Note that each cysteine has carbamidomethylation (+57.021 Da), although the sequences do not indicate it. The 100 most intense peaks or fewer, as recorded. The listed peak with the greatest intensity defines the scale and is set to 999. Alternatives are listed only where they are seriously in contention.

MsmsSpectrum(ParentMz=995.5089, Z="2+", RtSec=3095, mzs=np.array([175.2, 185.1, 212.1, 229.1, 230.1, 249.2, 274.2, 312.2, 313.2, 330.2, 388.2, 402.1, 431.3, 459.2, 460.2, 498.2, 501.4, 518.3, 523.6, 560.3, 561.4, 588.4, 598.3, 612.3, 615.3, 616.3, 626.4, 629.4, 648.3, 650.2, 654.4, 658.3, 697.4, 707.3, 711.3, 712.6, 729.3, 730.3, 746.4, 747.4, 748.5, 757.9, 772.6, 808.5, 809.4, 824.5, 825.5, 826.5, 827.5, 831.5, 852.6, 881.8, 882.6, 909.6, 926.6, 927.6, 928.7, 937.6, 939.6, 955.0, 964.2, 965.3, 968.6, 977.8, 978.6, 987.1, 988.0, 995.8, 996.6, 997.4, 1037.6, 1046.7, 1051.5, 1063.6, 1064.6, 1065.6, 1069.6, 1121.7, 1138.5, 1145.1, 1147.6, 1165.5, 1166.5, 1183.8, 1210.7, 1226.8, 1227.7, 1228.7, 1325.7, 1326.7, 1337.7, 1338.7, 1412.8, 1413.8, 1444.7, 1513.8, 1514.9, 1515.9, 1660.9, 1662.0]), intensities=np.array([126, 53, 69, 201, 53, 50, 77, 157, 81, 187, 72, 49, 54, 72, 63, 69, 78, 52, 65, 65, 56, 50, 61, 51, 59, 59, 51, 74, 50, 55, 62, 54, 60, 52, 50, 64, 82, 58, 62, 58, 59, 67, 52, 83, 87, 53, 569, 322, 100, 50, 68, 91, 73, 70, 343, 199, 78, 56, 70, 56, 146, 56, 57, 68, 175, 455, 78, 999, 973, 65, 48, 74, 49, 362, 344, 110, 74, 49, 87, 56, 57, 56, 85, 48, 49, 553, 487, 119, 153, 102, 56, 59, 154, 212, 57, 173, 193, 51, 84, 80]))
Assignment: NNTFTSVYHTPLNLNVR (99%)
Modifications: none
Elemental formula: C88H136N26O27
Precursor mass error: -1.8 ppm
Intensity explained: 42%
Backbone bonds with an ion: 14 of 16
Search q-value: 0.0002
Protein: Nebulin-related-anchoring protein (NRAP, Q86VF7)
Position in protein: 61-77
Observed mass: 1989.003 Da
Residues whose order the peaks leave open: P11-L12
Explained peaks: 175.2 -> y1+, 212.1 -> b2-NH3+, 229.1 -> b2+, 274.2 -> y2+, 312.2 -> b3-H2O+, 330.2 -> b3+, 388.2 -> y3+, 459.2 -> b4-H2O+, 501.4 -> y4+, 560.3 -> b5-H2O+, 615.3 -> y5+, 648.3 -> b6-NH3+, 746.4 -> b7-H2O+, 808.5 -> y7-NH3+, 825.5 -> y7+, 826.5 -> y7+ M+1, 926.6 -> y8+, 927.6 -> y8+ M+1, 1063.6 -> y9+, 1147.6 -> b10-H2O+, 1165.5 -> b10+, 1226.8 -> y10+, 1227.7 -> y10+ M+1, 1325.7 -> y11+, 1326.7 -> y11+ M+1, 1412.8 -> y12+, 1513.8 -> y13+, 1514.9 -> y13+ M+1, 1660.9 -> y14+, 1662.0 -> y14+ M+1

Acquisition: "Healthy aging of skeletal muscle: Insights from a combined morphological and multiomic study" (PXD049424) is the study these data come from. The sample derives from Homo sapiens. The sample: material: skeletal muscle biopsy; clinical group: healthy (no neuromuscular disorder); extract: whole tissue protein lysate, tryptic digest. Proteolysis: trypsin. MS2 spectra: HCD, acquired on Orbitrap Fusion Lumos. The fragment scans are low resolution (about ±0.5 m/z).